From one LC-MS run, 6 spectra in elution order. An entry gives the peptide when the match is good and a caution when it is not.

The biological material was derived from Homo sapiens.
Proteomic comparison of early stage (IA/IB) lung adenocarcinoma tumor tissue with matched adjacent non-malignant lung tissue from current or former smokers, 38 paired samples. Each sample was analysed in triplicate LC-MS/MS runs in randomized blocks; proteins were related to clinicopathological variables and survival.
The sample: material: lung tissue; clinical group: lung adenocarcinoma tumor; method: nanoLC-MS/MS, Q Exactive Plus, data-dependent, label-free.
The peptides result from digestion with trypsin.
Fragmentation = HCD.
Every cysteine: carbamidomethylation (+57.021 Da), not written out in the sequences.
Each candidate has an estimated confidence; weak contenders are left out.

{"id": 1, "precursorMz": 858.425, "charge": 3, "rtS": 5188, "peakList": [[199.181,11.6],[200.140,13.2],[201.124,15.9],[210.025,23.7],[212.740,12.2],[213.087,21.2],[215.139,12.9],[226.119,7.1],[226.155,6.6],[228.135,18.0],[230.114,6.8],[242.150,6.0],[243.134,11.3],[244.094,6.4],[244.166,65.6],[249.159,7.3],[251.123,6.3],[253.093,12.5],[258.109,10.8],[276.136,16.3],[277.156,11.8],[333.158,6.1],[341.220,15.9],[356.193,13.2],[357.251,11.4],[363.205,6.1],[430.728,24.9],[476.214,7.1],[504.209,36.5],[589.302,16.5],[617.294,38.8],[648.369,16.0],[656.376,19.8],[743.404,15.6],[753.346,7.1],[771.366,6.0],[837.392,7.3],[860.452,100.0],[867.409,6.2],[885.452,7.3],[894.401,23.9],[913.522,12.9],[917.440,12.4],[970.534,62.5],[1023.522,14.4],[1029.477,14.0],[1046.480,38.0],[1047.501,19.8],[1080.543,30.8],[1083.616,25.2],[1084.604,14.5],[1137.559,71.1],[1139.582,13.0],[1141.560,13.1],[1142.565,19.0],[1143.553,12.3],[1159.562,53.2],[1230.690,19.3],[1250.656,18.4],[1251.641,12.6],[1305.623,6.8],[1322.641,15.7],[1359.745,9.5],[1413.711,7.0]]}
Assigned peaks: 200.140: int LN-28; 213.087: int PD; 215.139: int EL-28; 226.155: y2-18; 228.135: int LN; 242.150: int GAI; 243.134: int EL; 244.094: int NE; 244.166: y2; 249.159: int LY-28; 276.136: b2; 277.156: int LY; 333.158: b3; 357.251: y3; 430.728: y8(2+); 504.209: int PDYGA; 617.294: int PDYGAI; 648.369: y6; 771.366: b7-17; 860.452: y8; 917.440: b8; 1023.522: y9; 1046.480: b9; 1080.543: y10; 1137.559: y11; 1141.560: b10-18; 1142.565: b10-18 isotope; 1159.562: b10; 1250.656: y12; 1305.623: b11-17; 1322.641: b11; 1413.711: y13
Peptide call: FQGLDLNEELYLGGYPDYGAIPK isolated at M+1
Match confidence: probable, 90%
Calculated monoisotopic mass: 2571.2533 Da | Protein match: Basement membrane-specific heparan sulfate proteoglycan core protein (HSPG2, P98160) | Position in protein: 3787-3809 | Residues whose order the peaks leave open: F1-Q2, L4-E8, P16-D17, Y18-A20, P22-K23

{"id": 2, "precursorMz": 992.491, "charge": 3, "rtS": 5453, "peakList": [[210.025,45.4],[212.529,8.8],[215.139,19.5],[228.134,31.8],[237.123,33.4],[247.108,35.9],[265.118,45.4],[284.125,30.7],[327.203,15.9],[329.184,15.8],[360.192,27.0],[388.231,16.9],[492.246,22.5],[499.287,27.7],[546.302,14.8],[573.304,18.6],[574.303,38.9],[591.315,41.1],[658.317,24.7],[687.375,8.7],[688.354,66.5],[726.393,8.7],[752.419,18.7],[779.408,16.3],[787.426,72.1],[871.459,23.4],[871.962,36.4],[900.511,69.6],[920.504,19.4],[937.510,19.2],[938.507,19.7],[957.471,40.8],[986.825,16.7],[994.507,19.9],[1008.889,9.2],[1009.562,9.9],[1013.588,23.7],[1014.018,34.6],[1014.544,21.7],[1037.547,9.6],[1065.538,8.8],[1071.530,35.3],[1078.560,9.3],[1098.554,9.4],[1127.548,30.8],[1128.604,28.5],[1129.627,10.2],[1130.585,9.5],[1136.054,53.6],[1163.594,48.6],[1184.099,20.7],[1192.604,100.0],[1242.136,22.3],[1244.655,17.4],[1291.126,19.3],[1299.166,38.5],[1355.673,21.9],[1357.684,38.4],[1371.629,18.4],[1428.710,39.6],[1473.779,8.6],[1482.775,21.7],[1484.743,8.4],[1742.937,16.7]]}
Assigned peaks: 215.139: int TL; 228.134: int LN; 237.123: a2; 247.108: b2-18; 265.118: b2; 327.203: int LNV; 329.184: int TLN; 360.192: b3-18; 388.231: y3; 492.246: b4; 573.304: b5-18; 574.303: y4; 591.315: b5; 687.375: b6-17; 688.354: y5; 787.426: y6; 871.459: y15(2+); 871.962: y15(2+) isotope; 900.511: y7; 957.471: y17(2+); 1013.588: y8; 1014.018: y18(2+); 1071.530: y19(2+); 1127.548: y20-17(2+); 1128.604: y9; 1136.054: y20(2+); 1184.099: y21-17(2+); 1192.604: y21(2+); 1242.136: y22(2+); 1299.166: y23(2+); 1355.673: y24(2+); 1357.684: y11; 1428.710: y12
Peptide call: YTLNVLEDLGDGQKANDDIIVNWVNR isolated at M+1
Match confidence: probable, 90%
Calculated monoisotopic mass: 2973.4832 Da | Protein match: Plastin-3 (PLS3, P13797) | Position in protein: 505-530 | Residues whose order the peaks leave open: Y1-T2, G10-D11, G12-K14, N16-D17, V24-R26

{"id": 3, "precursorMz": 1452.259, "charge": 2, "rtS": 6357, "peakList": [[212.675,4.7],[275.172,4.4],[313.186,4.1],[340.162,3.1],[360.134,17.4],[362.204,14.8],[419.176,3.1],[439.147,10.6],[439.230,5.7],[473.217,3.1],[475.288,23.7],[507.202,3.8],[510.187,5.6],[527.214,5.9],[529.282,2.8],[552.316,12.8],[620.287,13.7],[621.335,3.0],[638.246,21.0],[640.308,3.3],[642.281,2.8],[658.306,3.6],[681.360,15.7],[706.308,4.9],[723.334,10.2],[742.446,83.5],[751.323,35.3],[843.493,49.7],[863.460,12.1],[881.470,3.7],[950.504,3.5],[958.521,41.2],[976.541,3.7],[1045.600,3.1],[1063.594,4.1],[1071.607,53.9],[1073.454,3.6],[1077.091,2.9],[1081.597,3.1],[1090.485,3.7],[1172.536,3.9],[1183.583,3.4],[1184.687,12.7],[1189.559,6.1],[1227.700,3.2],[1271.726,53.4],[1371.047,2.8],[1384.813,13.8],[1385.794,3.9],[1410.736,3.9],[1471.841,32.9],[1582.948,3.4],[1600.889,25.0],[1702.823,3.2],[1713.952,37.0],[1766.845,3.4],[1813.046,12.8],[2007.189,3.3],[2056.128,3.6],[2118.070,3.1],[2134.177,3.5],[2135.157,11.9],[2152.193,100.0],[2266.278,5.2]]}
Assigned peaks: 275.172: y3; 313.186: int AQL; 340.162: int PNQ; 360.134: int CAQ; 362.204: y4; 439.147: b3; 439.230: int PNQV; 473.217: int CAQL; 475.288: y5; 510.187: b4; 552.316: int PNQVL; 638.246: b5; 681.360: int PNQVLE; 723.334: a6; 742.446: y8; 751.323: b6; 843.493: y9; 958.521: y10; 1071.607: y11; 1073.454: b9-17; 1090.485: b9; 1172.536: b10-17; 1184.687: y12; 1189.559: b10; 1271.726: y13; 1384.813: y14; 1471.841: y15; 1600.889: y16; 1713.952: y17; 1813.046: y18; 2134.177: y21-18; 2135.157: y21-17; 2152.193: y21
Peptide call: FMCAQLPNQVLESISIIDTPGILSGAK isolated at M+1
Match confidence: probable, 90%
Calculated monoisotopic mass: 2901.4980 Da | Protein match: EH domain-containing protein 2 (EHD2, Q9NZN4) | Position in protein: 136-162 | Residues whose order the peaks leave open: F1-C3, P7-Q9, P20-I22, G25-K27

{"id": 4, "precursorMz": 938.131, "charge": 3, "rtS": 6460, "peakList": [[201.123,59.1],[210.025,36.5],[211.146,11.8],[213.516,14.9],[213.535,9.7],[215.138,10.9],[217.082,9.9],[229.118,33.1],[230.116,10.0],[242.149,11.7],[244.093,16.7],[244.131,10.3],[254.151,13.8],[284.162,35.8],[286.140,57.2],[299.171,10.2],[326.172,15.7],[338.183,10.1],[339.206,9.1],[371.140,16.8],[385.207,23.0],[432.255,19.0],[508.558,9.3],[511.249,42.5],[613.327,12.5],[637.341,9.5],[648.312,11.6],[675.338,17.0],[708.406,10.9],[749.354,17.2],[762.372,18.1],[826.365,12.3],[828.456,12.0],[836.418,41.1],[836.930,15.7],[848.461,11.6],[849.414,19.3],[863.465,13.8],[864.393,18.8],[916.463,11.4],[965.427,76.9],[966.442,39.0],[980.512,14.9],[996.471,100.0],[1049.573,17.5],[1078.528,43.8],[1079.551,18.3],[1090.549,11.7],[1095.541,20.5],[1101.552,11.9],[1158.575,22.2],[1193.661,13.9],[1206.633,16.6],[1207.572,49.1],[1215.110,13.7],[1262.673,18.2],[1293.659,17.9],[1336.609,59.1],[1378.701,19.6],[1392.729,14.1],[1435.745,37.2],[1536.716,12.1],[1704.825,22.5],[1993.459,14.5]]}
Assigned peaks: 326.172: int PDL; 338.183: y2; 511.249: b5; 648.312: y4; 749.354: y5; 864.393: y6; 965.427: y7; 1078.528: y8; 1207.572: y9; 1336.609: y10; 1536.716: y12
Peptide call: GQPDLPEGSLPIATVEELTDTFYYR isolated at M+1
Match confidence: probable, 90%
Calculated monoisotopic mass: 2810.3651 Da | Protein match: Protein THEMIS2 (THEMIS2, Q5TEJ8) | Position in protein: 514-538 | Residues whose order the peaks leave open: G1-L5, P6-A13, T14-V15, F22-Y23, Y24-R25

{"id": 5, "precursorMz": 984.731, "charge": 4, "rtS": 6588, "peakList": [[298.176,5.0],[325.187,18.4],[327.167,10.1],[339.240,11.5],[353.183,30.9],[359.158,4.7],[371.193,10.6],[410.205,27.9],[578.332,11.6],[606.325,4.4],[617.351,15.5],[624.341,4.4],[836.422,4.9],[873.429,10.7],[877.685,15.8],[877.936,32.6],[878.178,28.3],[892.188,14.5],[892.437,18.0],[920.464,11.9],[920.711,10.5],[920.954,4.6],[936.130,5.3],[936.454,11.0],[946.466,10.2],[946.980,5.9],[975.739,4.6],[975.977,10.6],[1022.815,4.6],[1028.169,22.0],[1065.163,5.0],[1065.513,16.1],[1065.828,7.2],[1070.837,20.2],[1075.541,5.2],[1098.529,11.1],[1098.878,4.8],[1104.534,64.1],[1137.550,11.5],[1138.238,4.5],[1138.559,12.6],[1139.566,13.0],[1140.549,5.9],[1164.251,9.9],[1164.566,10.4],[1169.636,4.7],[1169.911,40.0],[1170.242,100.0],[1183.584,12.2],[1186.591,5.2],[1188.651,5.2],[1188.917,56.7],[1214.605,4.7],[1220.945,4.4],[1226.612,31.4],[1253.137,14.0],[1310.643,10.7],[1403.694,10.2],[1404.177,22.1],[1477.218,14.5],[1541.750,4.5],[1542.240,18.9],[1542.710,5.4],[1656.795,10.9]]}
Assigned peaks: 298.176: int PVT; 353.183: b3-18; 359.158: int TQE; 371.193: b3; 410.205: b4-18; 606.325: b6-18; 617.351: y5; 624.341: b6; 836.422: b8-17; 936.130: y23(3+); 946.466: y16(2+); 1028.169: y25(3+); 1070.837: y26(3+); 1104.534: y27(3+); 1137.550: b19(2+); 1139.566: y19(2+); 1169.911: y29(3+); 1170.242: y29(3+) isotope; 1188.917: y30(3+); 1226.612: y31(3+); 1253.137: y21(2+); 1310.643: y22(2+); 1403.694: y23(2+); 1477.218: y24(2+); 1541.750: y25(2+); 1542.240: y25(2+) isotope
Peptide call: EQLGPVTQEFWDNLEKETEGLRQEMSKDLEEVK isolated at M+1
Match confidence: favoured, 80%
Lower-ranked matches: EQLGPVTQ[+0.9840]EFWDNLEKETEGLRQEMSKDLEEVK [outside chance, 10%]
The extra dalton could be deamidation or an isotope peak.
Protein match: Apolipoprotein A-I (APOA1, P02647) | Position in protein: 86-118

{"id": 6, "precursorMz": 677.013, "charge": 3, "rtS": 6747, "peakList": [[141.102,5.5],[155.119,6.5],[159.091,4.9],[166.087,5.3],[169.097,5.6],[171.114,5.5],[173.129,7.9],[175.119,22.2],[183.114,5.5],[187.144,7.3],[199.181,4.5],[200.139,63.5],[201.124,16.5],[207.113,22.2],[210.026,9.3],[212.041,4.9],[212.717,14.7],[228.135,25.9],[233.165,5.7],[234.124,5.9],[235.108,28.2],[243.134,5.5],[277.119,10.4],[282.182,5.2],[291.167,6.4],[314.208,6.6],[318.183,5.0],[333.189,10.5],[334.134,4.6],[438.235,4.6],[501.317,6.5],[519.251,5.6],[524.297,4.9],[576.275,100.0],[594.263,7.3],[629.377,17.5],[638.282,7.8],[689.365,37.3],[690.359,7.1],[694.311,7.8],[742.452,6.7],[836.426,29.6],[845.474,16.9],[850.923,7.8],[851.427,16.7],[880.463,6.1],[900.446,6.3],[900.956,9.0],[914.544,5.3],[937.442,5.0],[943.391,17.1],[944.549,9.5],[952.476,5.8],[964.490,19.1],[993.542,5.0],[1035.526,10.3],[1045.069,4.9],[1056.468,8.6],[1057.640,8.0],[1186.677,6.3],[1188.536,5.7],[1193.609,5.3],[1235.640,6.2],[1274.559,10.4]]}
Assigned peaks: 175.119: y1; 207.113: a2; 235.108: b2; 318.183: int IGF; 333.189: y3; 519.251: y5; 576.275: y6; 689.365: y7; 836.426: y8; 880.463: b8; 964.490: y9; 993.542: b9; 1035.526: y10; 1235.640: y12
Peptide call: AYIGFIQSLAQFLGADASR isolated at M+1
Match confidence: favoured, 80%
Lower-ranked matches: AYIGFIQ[+0.9840]SLAQFLGADASR [outside chance, 10%]
The extra dalton could be deamidation or an isotope peak.
Protein match: Nck-associated protein 1-like (NCKAP1L, P55160) | Position in protein: 746-764